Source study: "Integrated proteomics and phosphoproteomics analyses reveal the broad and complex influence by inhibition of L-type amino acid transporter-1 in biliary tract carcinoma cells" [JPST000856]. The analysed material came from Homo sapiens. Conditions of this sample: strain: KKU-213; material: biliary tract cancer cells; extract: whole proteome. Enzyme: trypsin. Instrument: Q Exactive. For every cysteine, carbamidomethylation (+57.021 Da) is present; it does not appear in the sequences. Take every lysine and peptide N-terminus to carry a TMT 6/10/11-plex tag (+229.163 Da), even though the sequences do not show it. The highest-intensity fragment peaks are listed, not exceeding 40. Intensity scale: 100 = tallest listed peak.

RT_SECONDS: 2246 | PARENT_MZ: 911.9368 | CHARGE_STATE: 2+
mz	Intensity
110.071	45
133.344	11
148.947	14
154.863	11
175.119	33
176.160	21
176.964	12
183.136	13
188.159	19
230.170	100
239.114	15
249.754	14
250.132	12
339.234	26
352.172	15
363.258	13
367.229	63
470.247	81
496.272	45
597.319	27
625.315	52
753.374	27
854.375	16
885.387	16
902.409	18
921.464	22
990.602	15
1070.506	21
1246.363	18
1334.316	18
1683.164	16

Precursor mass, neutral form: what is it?
Evaluating 2 × (m/z − 1.00728) gives 1821.859 Da.

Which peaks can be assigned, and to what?
230.170,tag ion
470.247,y4
367.229,b1
625.315,b3
110.071,imm(H)
496.272,b2
175.119,y1
597.319,a3
753.374,b4
339.234,a1
921.464,b6
1070.506,y10
902.409,y8
885.387,y8-NH3
239.114,internal TH
352.172,y3-NH3

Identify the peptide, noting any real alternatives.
{"HEEQPAPGYDTHGR": "99%"}

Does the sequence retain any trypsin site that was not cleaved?
The peptide contains none.

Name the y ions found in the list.
y1, y4, y8 and y10.

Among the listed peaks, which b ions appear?
b1, b2, b3, b4 and b6.

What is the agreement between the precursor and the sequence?
Referenced to the computed m/z of 911.9371, the error is -0.4 ppm.